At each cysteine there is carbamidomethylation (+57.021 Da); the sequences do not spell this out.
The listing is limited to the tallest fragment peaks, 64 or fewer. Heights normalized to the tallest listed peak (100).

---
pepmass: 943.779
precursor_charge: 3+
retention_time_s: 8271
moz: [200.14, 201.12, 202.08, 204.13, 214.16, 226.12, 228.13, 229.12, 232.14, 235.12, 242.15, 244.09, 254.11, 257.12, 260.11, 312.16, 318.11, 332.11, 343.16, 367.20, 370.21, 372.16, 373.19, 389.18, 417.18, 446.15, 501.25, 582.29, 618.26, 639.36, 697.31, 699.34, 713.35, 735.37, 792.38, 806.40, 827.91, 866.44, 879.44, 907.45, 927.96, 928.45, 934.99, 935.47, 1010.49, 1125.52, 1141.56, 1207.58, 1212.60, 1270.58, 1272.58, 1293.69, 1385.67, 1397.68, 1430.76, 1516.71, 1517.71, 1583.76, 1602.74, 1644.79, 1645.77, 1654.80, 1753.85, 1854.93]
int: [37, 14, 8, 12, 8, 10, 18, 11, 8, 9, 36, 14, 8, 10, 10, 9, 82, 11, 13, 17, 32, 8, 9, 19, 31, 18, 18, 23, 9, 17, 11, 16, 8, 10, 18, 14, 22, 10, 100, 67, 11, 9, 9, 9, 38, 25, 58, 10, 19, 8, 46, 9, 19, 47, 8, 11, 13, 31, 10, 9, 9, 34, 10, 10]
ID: (ac)-M(ox)QVNSEDITVAWGQAPHPLDSQYGK, confident
Mods: acetylation on the N-terminus and oxidation on M1
Formula: C123H185N33O42S
Theoretical neutral mass: 2828.3076 Da
Explained intensity: 54%
Bonds covered: 15 of 24
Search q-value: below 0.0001
Protein match: Protein Skeletor (CELE_F20D1.3, Q93535)
Species: Caenorhabditis elegans
Stretches of unproven order: M1-Q2, N4-S5, E6-I8, G13-Q14, P16-H17, P18-L19, S21-Q22, G24-K25
Peak assignments: 200.14 is internal QV-28; 201.12 is internal TV; 202.08 is internal NS; 204.13 is y2; 228.13 is internal QV; 229.12 is internal DI; 235.12 is internal PH; 254.11 is b2-64; 257.12 is internal GQA; 318.11 is b2; 332.11 is internal SED; 367.20 is y3; 389.18 is a3; 417.18 is b3; 446.15 is internal NSED; 582.29 is y5; 618.26 is b5; 697.31 is y6; 699.34 is y13(2+); 792.38 is y14(2+); 827.91 is y15(2+); 907.45 is y8; 927.96 is y17(2+); 1141.56 is y10; 1212.60 is y11; 1397.68 is y13; 1583.76 is y14; 1654.80 is y15; 1753.85 is y16; 1854.93 is y17

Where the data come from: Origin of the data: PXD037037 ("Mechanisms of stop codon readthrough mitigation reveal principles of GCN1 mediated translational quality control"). The study's record names Caenorhabditis elegans and Homo sapiens. Digestion of the proteins employed trypsin. Instrument and fragmentation method: Q Exactive HF, HCD.